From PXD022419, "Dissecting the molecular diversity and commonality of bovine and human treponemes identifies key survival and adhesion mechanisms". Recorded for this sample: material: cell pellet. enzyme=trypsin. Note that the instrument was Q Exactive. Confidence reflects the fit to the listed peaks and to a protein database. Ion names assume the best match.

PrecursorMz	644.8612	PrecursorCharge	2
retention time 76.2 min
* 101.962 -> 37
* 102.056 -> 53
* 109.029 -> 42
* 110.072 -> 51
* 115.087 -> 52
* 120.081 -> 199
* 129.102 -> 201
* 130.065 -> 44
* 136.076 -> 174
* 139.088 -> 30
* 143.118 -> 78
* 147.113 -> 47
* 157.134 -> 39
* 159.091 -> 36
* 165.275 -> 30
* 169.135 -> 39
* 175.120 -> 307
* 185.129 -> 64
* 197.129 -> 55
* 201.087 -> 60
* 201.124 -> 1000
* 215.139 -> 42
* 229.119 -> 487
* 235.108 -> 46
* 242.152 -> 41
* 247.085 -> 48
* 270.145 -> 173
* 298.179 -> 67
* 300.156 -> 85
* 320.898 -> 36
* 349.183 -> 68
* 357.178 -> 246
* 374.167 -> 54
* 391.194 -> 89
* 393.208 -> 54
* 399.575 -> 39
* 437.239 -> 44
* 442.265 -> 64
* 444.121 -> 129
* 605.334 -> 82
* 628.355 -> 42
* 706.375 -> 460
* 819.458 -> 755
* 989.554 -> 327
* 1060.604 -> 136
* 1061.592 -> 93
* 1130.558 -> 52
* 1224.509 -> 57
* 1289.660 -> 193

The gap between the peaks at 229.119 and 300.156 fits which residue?
With a residue mass of 71.037, alanine (A) matches the gap of 71.037.

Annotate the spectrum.
y1 +R	175.120
y3 +SE	391.194
y6 +TTL	706.375
y7 +L	819.458
y10 +AGI	1060.604
b2 +DL	229.119
b3 +A	300.156
b4 +G	357.178
y3-NH3	374.167
a2	201.124
internal LA-CO	157.134
internal LA	185.129
internal LT-H2O	197.129
internal LT	215.139
internal LAG	242.152
immonium E	102.056

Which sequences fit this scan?
DLAGILTTLSER (firm, 99%)

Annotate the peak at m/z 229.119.
The ion at m/z 229.119 is b2, corresponding to the first 2 residues (DL), charge 1+.

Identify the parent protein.
Holliday junction branch migration complex subunit RuvB (ruvB, A0AA87NMQ4, Treponema medium), residues 106 to 117.

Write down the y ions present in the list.
y1, y3, y6, y7 and y10.